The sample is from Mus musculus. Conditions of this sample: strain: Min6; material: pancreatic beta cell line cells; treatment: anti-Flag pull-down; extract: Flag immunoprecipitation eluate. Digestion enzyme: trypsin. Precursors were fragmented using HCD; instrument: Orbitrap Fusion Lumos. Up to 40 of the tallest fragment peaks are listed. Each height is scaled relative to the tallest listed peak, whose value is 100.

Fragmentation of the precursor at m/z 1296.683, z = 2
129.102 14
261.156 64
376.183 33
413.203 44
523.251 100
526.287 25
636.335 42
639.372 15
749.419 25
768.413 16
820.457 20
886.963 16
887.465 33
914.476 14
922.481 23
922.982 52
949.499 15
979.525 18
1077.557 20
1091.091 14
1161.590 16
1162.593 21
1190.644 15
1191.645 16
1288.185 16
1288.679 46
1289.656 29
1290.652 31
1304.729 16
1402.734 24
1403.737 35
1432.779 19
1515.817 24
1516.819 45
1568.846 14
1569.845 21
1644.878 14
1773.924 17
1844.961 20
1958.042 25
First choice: PSLDLLEQQHQLIQEALIFDNK
P(correct): 99%
Monoisotopic mass: 2591.3595 Da
Cleavages seen: 16 of 21
Protein's organism: Mus musculus
Observed mass: 2591.351 Da
Order not shown by the fragments: P1-D4, N21-K22
What each peak is:
  129.102 y1-H2O
  261.156 y2
  376.183 y3
  413.203 b4
  523.251 y4
  526.287 b5
  636.335 y5
  639.372 b6
  749.419 y6
  768.413 b7
  820.457 y7
  886.963 b15(2+)
  887.465 b15(2+) iso1
  922.481 b16(2+)
  949.499 y8
  1077.557 y9
  1161.590 b10
  1162.593 b10 iso1
  1190.644 y10
  1191.645 y10 iso1
  1288.185 precursor-NH3(2+)
  1288.679 precursor-NH3(2+) iso1
  1289.656 b11
  1290.652 b11 iso1
  1402.734 b12
  1403.737 b12 iso1
  1515.817 b13
  1568.846 y13
  1569.845 y13 iso1